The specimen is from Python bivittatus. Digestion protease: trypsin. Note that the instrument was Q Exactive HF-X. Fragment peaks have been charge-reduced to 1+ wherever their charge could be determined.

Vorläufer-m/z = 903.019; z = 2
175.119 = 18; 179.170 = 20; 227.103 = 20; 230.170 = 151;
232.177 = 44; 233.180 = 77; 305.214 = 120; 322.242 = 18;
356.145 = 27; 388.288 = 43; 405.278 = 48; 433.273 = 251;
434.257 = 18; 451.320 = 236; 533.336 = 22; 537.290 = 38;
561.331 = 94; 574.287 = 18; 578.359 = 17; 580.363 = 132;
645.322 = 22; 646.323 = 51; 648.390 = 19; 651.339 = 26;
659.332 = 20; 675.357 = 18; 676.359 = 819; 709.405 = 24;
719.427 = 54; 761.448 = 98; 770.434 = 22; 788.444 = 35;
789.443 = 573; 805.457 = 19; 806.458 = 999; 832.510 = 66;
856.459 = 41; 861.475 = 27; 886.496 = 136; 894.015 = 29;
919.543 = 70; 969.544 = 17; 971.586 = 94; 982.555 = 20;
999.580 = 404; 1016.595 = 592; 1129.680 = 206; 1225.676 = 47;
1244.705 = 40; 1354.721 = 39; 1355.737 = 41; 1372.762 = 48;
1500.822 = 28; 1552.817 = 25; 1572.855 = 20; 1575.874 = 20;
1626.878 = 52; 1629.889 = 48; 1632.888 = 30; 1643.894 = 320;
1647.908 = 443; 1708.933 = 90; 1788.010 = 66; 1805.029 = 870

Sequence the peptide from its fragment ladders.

The precursor sits at m/z 903.019 with charge 2+, so the neutral mass is 1804.023 Da.

y ions in order from the C-terminus, measured from water plus a proton (19.018):
y1 451.320: +432.302 = K(+304.21)
y2 580.363: +129.043 = E
y3 709.405: +129.042 = E
y4 806.458: +97.053 = P
y5 919.543: +113.085 = L/I
y6 1016.595: +97.052 = P
y7 1129.680: +113.085 = L/I
y8 1244.705: +115.025 = D
y9 1372.762: +128.057 = Q
Remainder from the last y ion to MH+: 432.27 = Q with the terminal +304.21

The b ions, taken from the N-terminus, build up from a proton (1.007):
b1 433.273: +432.266 = Q with the terminal +304.21
b2 561.331: +128.058 = Q
b3 676.359: +115.028 = D
b4 789.443: +113.084 = L/I
b5 886.496: +97.053 = P
b6 999.580: +113.084 = L/I
b8 1225.676: +226.096 = maybe E + P; order not shown
b9 1354.721: +129.045 = E
Difference between MH+ less water and the last b ion: 432.30 = K(+304.21)

The peptide matched here is (tmtpro)-QQDLPLPEEK(tmtpro); its mass is calculated as 1804.023 Da. The mass differences alone cannot distinguish L from I.

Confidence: secure
Ions assigned:
806.458 → y4
1805.029 → precursor
676.359 → b3
1016.595 → y6
789.443 → b4
999.580 → b6
433.273 → b1
451.320 → y1
1129.680 → y7
886.496 → b5
580.363 → y2
305.214 → intact tag
761.448 → a4
971.586 → a6
561.331 → b2
919.543 → y5
1372.762 → y9
405.278 → a1
1225.676 → b8
1355.737 → y9-NH3
1244.705 → y8
1354.721 → b9
788.444 → y4-H2O
894.015 → precursor-H2O(2+)
356.145 → internal PEE
709.405 → y3
533.336 → a2
659.332 → b3-NH3
227.103 → internal PE
982.555 → b6-NH3